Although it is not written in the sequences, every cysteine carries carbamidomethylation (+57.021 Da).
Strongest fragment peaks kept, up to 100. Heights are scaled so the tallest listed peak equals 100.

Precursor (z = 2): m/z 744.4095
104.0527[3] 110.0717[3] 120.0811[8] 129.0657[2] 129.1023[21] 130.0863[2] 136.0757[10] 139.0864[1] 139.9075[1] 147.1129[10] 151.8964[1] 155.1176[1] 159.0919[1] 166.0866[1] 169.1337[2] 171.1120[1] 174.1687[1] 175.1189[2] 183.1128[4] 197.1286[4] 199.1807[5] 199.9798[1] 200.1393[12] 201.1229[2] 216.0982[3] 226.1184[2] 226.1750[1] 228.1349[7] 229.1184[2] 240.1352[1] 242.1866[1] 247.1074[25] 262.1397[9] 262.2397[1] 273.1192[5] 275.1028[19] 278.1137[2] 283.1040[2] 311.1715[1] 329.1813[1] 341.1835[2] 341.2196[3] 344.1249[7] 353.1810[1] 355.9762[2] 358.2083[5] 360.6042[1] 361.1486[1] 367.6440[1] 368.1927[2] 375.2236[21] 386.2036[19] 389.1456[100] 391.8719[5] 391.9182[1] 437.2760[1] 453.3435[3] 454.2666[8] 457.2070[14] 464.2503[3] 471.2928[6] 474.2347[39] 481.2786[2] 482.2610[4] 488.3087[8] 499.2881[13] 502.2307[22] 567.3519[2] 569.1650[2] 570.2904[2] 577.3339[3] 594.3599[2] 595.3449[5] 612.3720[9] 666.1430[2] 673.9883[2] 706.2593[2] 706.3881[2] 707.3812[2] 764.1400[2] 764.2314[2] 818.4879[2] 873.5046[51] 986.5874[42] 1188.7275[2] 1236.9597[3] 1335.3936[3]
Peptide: [Gln->pyro-Glu]-QYNILGTNLILDK - 0.99
Modified residues: cyclisation to pyroglutamate on the N-terminus | Chemical formula: C68H110N16O21 | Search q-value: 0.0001 | Organism: Schistosoma mansoni | Precursor neutral mass: 1486.804 Da | Order not fixed by the main ion series: Q1-Y2, G6-L9
Fragment matches: [(147.1129, "y1 +K"), (262.1397, "y2 +D"), (375.2236, "y3 +L"), (488.3087, "y4 +I"), (873.5046, "y8"), (986.5874, "y9 +L"), (275.1028, "b2 +[Gln->pyro-Glu]-QY"), (389.1456, "b3 +N"), (502.2307, "b4 +I"), (129.1023, "y1-H2O"), (130.0863, "y1-NH3"), (247.1074, "a2"), (361.1486, "a3"), (474.2347, "a4"), (171.1120, "internal-LG"), (200.1393, "internal-NI-CO"), (201.1229, "internal-LD-CO"), (216.0982, "internal-TN"), (228.1349, "internal-NI"), (229.1184, "internal-LD"), (273.1192, "internal-GTN"), (278.1137, "internal-YN"), (311.1715, "internal-TNL-H2O"), (329.1813, "internal-TNL"), (341.2196, "internal-NIL"), (386.2036, "internal-LGTN"), (136.0757, "immonium Y")]

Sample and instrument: Sampled organism(s): Schistosoma mansoni. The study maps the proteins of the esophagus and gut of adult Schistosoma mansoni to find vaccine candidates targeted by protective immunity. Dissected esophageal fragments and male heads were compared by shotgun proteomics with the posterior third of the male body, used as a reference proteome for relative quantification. The protease here was trypsin.